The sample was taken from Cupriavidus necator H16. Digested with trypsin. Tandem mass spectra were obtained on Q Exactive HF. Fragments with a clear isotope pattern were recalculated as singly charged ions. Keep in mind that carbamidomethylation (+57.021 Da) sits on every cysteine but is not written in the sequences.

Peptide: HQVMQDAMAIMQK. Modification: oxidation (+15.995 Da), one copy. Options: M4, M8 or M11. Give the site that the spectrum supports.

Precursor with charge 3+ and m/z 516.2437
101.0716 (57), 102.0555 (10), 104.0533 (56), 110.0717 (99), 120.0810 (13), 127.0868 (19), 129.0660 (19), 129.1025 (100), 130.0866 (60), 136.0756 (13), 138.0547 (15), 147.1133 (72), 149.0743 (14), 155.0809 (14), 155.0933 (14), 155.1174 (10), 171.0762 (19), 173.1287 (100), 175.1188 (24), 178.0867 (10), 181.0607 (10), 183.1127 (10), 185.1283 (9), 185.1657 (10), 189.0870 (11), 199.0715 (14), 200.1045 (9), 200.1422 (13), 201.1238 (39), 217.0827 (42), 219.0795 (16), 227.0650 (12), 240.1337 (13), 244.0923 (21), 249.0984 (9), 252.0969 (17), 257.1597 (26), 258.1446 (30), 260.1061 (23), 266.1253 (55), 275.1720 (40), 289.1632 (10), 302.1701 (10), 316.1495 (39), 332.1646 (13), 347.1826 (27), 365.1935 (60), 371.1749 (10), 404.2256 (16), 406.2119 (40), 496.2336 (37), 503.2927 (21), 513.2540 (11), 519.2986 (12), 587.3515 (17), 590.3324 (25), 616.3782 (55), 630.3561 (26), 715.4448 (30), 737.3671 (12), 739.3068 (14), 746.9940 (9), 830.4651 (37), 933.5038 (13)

Position of the modification: M8. Written out: HQVMQDAM[Oxidation]AIMQK. Looking at y3 at 406.2119, y4 at 519.2986 and y5 at 590.3324, the match is with M8, not with M11. Judged by b4 at 496.2336 and y6 at 737.3671, the fit is to M8 and not to M4.

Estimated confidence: secure, 99%
Peak identities:
mz,ion
101.0716,immonium Q
104.0533,immonium M
110.0717,immonium H
129.1025,y1-H2O
130.0866,y1-NH3
147.1133,y1
249.0984,b2-NH3
257.1597,y2-H2O
258.1446,y2-NH3
266.1253,b2
275.1720,y2
332.1646,int(M[Oxidation]AI)
347.1826,b3-H2O
365.1935,b3
406.2119,y3
496.2336,b4
519.2986,y4
590.3324,y5
737.3671,y6